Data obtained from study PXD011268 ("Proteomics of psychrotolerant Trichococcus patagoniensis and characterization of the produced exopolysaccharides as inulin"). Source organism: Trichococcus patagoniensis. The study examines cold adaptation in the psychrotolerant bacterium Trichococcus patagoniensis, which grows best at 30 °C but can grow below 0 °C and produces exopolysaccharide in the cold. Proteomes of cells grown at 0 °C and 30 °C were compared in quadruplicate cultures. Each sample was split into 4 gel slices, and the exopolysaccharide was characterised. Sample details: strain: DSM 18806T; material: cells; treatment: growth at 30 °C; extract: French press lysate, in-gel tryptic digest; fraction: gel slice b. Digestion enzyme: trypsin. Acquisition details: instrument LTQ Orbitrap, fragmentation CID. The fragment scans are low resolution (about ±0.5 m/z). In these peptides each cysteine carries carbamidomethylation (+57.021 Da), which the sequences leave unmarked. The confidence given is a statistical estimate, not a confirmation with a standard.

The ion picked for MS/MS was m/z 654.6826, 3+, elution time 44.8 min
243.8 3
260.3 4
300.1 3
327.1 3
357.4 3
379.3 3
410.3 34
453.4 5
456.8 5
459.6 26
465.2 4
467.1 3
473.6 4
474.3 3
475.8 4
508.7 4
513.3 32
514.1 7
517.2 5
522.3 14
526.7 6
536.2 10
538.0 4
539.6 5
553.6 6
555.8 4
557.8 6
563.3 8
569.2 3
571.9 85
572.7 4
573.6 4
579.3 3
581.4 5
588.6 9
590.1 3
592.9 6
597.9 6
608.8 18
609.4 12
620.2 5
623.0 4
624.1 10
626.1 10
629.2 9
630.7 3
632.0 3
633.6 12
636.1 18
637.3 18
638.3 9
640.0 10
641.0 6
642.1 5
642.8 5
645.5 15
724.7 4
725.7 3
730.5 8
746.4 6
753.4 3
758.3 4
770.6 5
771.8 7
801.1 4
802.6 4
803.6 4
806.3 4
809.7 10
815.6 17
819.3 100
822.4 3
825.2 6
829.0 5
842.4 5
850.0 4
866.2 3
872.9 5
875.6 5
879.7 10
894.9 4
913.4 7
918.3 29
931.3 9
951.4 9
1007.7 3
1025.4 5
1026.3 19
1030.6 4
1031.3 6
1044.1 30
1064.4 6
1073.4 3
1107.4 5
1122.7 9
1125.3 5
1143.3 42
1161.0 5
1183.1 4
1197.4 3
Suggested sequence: VLENVGMTSIVPIEFEGK [90%]
Mods: none | Chemical formula: C88H144N20O28S | Monoisotopic mass: 1961.0180 Da | Mass error: +4.1 ppm | Intensity explained: 44% | Protein: Carboxynorspermidine dehydrogenase (C8U37_12522, A0A2T5IAU4) | Species: Trichococcus patagoniensis | Neutral mass: 1961.026 Da
Explained peaks: 819.3 -> y7, 571.9 -> b11++, 1143.3 -> b11, 410.3 -> y7++, 513.3 -> b10-H2O++, 918.3 -> y8, 459.6 -> y8++, 1026.3 -> b10-H2O, 815.6 -> b15++, 879.7 -> b16++, 931.3 -> b9, 563.3 -> b11-H2O++, 1031.3 -> y9